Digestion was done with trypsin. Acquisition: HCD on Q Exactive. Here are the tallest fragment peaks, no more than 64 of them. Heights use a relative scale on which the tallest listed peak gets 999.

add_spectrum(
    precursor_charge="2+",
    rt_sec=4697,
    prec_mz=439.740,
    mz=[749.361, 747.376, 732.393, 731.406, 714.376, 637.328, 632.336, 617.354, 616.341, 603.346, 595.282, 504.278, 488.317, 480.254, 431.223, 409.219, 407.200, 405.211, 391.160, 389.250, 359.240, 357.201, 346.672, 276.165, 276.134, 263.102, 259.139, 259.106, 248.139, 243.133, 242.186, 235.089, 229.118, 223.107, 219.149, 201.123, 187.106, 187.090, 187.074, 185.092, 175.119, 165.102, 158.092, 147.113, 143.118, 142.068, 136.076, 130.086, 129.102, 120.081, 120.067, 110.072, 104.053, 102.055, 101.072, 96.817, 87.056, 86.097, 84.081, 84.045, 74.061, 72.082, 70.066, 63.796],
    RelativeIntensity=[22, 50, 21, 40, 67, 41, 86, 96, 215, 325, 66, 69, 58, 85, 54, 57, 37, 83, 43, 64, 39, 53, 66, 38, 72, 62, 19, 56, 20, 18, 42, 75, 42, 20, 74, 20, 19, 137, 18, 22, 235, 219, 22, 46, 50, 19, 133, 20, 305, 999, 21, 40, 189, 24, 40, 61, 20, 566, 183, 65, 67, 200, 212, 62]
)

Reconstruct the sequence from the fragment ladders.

With a charge of 2+, the precursor at m/z 439.740 amounts to 877.465 Da as a neutral molecule.

Starting from water plus a proton (19.018), the y series reads from the C-terminus:
y1 175.119: +156.101 = R
y2 276.165: +101.046 = T
y3 389.250: +113.085 = L/I
y4 488.317: +99.067 = V
y5 603.346: +115.029 = D
y6 731.406: +128.060 = Q
Remainder from the last y ion to MH+: 147.07 = F

Reading the b ions from the N-terminus, with a proton (1.007) as the start:
b2 276.134: +275.127 = a mass that would fit F + Q, or K + M(+15.99)
b3 391.160: +115.026 = D

FQDVITR matches; calculated mass 877.466 Da. The ladders do not distinguish L from I.

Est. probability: 99%
Ions assigned: Imm-V 72.082, Imm-T 74.061, Imm-Q-NH3 84.045, Imm-L/I 86.097, Imm-Q 101.072, Imm-F 120.081, y1-NH3 158.092, y1 175.119, a2 248.139, b2-NH3 259.106, y2-NH3 259.139, b2 276.134, y2 276.165, y6-H2O^2 357.201, y3 389.250, b3 391.160, precursor-NH3^2 431.223, y4 488.317, y5 603.346, y6-NH3 714.376, y6 731.406